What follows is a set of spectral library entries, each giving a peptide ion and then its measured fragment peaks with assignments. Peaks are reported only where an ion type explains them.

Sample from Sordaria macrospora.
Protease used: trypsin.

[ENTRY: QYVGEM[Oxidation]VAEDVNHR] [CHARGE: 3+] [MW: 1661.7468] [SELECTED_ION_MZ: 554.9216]
m/z;intensidad;asignación
136.08;22;immonium Y
143.12;23;internal-VA-CO
171.11;9;internal-VA
175.12;29;y1
264.13;18;a2
274.12;5;b2-H2O
312.18;8;y2
316.10;5;internal-GEM[Oxidation]-H2O
334.11;28;internal-GEM[Oxidation]
373.19;5;b3-H2O
420.70;8;y7^2+
426.22;20;y3
433.17;10;internal-VGEM[Oxidation]
525.29;28;y4
577.26;5;b5
640.31;40;y5
706.28;37;b6-H2O
724.29;5;b6
751.35;6;y6-H2O
769.36;76;y6
805.35;13;b7-H2O
822.39;6;y7-H2O
823.38;6;b7
840.39;100;y7
939.46;30;y8
1120.47;5;b10-H2O
//
Conf.: near certain

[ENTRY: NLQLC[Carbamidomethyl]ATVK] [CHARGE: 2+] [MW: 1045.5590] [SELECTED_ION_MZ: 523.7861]
m/z;intensidad;asignación
74.06;3;immonium T
84.04;7;immonium Q-NH3
84.08;8;immonium K-NH3
86.10;48;immonium L/I
87.06;7;a1
101.07;19;immonium Q
129.10;18;y1-H2O
130.09;9;y1-NH3
133.04;4;immonium C(cam)
147.11;18;y1
200.14;100;a2
228.13;19;b2
242.15;7;internal-LQ
246.18;9;y2
315.11;5;internal-C[Carbamidomethyl]AT-H2O
333.12;2;internal-C[Carbamidomethyl]AT
339.17;4;b3-NH3
347.23;11;y3
356.19;14;b3
418.26;12;y4
578.30;28;y5
691.38;42;y6
802.41;20;y7-NH3
819.44;38;y7
//
Conf.: near certain